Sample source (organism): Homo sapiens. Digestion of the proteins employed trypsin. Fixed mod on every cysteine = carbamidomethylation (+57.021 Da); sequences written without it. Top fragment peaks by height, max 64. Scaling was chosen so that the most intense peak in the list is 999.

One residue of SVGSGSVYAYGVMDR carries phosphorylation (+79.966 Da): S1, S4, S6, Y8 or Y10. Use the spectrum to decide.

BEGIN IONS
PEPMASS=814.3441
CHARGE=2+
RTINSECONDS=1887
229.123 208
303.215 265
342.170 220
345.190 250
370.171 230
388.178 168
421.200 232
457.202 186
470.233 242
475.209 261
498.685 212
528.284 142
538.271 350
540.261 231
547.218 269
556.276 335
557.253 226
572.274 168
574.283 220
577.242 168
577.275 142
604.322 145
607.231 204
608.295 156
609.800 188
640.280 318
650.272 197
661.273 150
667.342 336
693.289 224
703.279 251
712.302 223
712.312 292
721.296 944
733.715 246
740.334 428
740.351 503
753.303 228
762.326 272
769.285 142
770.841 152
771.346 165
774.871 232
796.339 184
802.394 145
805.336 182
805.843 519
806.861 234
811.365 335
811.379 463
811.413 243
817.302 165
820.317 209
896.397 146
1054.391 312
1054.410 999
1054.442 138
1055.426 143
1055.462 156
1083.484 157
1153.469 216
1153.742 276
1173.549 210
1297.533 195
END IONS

The ions b6 at 475.209, b7 at 574.283 and y8 at 1054.410 fit Y8 and not S6. When tested against y6 at 740.334, y7 at 811.379 and b8 at 817.302, the placement at Y8 holds and the placement at Y10 does not. For b6 at 475.209, b7 at 574.283 and y8 at 1054.410, Y8 gives a match and placement on S4 gives none. The site turns out to be Y8: SVGSGSVY[Phospho]AYGVMDR.

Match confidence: 0.99
Explained peaks: 370.171: b5-H2O | 388.178: b5 | 457.202: b6-H2O | 475.209: b6 | 556.276: b7-H2O | 574.283: b7 | 577.242: y9++ | 577.275: y5 | 712.302: y13-H2O++ | 721.296: y13++ | 740.334: y6 | 762.326: y14-NH3++ | 770.841: y14++ | 771.346: y14++ iso1 | 805.336: precursor-H2O++ | 805.843: precursor-NH3++ | 811.379: y7 | 817.302: b8 | 1054.410: y8 | 1153.469: y9 | 1297.533: y11